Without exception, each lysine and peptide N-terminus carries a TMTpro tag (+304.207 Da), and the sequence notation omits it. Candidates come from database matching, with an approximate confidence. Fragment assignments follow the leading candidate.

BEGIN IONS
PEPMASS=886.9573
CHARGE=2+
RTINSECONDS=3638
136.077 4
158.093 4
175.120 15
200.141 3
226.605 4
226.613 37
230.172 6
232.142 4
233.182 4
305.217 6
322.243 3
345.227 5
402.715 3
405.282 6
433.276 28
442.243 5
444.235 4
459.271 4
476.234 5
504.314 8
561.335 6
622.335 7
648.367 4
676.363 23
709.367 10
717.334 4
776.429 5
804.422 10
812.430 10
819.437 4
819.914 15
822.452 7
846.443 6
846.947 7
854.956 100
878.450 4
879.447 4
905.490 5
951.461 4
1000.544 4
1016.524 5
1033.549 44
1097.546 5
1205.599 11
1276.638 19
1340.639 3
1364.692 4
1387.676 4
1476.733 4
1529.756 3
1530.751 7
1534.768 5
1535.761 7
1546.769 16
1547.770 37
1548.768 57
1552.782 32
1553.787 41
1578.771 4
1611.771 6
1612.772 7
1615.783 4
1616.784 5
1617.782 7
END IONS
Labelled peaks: 175.120 [y1], 232.142 [y2], 345.227 [y3], 459.271 [y4], 622.335 [y5], 709.367 [y6], 822.452 [y7], 1097.546 [y9], 1340.639 [y12], 433.276 [b1], 504.314 [b2], 561.335 [b3], 676.363 [b4], 804.422 [b5], 951.461 [b6], 158.093 [y1-NH3], 442.243 [y4-NH3], 905.490 [y8-CH4SO], 1033.549 [y9-CH4SO], 1205.599 [y11-CH4SO], 1276.638 [y12-CH4SO], 1000.544 [b7-CH4SO], 1364.692 [b10-CH4SO], 405.282 [a1], 648.367 [a4], 776.429 [a5], 854.956 [precursor-CH4SO++], 878.450 [precursor-NH3++], 136.077 [immonium Y], 305.217 [tag ion]
Likeliest peptide: QAGDQM(ox)LSYNLGR
Confidence in the match: 99%
Also possible: none found
Calculated monoisotopic mass: 1771.8848 Da
Bond coverage: 12 of 12

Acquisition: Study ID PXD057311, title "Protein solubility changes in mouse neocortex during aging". Organism(s): Mus musculus. Sample details: run type: fraction series; material: neocortex; fraction: basic pH fraction 54. Protein cleavage by trypsin. Fragment spectra were generated by HCD and measured on Orbitrap Exploris 480.